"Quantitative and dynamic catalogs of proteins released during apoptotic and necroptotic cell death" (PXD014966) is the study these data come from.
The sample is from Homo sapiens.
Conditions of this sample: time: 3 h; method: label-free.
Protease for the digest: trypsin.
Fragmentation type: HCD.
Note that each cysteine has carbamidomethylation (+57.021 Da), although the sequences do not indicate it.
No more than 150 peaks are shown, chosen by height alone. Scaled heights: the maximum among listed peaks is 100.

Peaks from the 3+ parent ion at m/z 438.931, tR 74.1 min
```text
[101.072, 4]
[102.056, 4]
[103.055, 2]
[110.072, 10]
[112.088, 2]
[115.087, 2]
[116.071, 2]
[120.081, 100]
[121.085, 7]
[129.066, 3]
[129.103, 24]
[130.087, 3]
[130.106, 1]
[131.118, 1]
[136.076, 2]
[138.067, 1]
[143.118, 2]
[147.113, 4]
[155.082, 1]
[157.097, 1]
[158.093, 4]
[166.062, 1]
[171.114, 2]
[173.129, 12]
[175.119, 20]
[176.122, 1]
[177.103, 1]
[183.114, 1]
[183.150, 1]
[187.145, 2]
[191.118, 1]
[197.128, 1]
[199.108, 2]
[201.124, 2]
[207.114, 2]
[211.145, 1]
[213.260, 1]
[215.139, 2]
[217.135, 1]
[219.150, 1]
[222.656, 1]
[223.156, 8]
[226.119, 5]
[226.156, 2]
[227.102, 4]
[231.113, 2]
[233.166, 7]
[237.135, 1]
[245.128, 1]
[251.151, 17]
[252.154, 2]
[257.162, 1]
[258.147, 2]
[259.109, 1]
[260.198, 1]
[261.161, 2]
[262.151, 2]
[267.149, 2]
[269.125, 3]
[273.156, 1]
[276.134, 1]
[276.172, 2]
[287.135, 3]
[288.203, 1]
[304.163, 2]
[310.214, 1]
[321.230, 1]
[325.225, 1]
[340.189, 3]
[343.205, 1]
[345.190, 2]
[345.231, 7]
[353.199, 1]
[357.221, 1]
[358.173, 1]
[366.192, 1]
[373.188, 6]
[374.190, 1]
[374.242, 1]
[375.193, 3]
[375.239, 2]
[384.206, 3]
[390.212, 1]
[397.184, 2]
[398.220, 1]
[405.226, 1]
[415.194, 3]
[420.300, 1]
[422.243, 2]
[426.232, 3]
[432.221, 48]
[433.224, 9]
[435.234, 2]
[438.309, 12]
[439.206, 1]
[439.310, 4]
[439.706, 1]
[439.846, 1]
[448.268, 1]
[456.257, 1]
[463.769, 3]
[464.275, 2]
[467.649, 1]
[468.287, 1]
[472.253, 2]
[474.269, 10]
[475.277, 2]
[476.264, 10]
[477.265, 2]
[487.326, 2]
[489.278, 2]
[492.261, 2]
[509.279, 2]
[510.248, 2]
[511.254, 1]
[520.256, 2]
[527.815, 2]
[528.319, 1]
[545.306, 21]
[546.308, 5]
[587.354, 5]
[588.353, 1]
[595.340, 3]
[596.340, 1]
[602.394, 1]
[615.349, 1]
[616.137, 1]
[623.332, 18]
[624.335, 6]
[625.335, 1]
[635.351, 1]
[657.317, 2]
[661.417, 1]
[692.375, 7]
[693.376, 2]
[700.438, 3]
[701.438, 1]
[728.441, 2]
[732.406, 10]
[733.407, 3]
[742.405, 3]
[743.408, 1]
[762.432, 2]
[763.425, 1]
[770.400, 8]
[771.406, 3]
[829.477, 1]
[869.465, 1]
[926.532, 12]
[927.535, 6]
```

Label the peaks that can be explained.
175.119 y(1) +R
288.203 y(2) +I
345.231 y(3) +G
474.269 y(4) +E
587.354 y(5) +L
700.438 y(6) +L
829.477 y(7) +E
926.532 y(8) +P
463.769 y(8)²⁺
527.815 y(9)²⁺ +K
261.161 b(2) +IF
615.349 b(5) +KPE
728.441 b(6) +L
158.093 y(1)-NH3
456.257 y(4)-H2O
233.166 a(2)
340.189 internal PEL
468.287 internal KPEL
102.056 imm(E)
112.088 imm(R-NH3)
120.081 imm(F)
121.085 imm(F) iso1
176.122 y(1) iso1
464.275 y(8)²⁺ iso1
528.319 y(9)²⁺ iso1
588.353 y(5) iso1
701.438 y(6) iso1
927.535 y(8) iso1

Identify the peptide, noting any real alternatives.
{"IFKPELLEGIR": "very high, 99%"}

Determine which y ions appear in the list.
y1, y2, y3, y4, y5, y6, y7, y8 and y9.

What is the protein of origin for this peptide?
Xaa-Arg dipeptidase (PM20D2, Q8IYS1), residues 409 to 419.

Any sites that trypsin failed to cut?
None were missed.

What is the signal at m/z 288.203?
m/z 288.203 corresponds to y(2), i.e. the last 2 residues (IR), charge 1+.